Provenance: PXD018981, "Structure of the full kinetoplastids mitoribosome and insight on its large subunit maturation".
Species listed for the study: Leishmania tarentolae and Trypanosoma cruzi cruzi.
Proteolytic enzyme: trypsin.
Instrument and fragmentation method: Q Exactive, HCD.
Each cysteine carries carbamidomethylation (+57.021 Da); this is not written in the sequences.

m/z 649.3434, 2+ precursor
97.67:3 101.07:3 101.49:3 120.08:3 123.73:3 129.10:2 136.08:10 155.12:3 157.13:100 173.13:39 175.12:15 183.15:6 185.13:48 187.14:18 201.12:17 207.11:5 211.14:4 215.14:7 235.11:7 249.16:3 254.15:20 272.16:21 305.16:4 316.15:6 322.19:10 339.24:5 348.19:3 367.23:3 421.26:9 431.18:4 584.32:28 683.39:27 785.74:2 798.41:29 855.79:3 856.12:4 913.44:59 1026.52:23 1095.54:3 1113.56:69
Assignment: ALSLDDVYVFR
Confidence in the match: 99%
PTMs: none
Molecular formula: C60H92N14O18
Calculated monoisotopic mass: 1296.6714 Da
Error: +0.7 ppm
Matched intensity: 87%
Bond coverage: 9 of 10
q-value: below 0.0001
Protein: AMP-dependent synthetase/ligase domain-containing protein (LtaPh_3006500, A0A640KM09)
Protein positions: 417-427
Organism: Leishmania tarentolae
Measured neutral mass: 1296.672 Da
Order not shown by the fragments: A1-L2
Annotation: 120.08 (imm F), 136.08 (imm Y), 157.13 (a2), 173.13 (int(LS-28)), 175.12 (y1), 185.13 (b2), 201.12 (int(LS)), 254.15 (b3-18), 272.16 (b3), 305.16 (y2-17), 316.15 (int(SLD)), 322.19 (y2), 367.23 (b4-18), 421.26 (y3), 431.18 (int(SLDD)), 584.32 (y4), 683.39 (y5), 798.41 (y6), 913.44 (y7), 1026.52 (y8), 1095.54 (y9-18), 1113.56 (y9)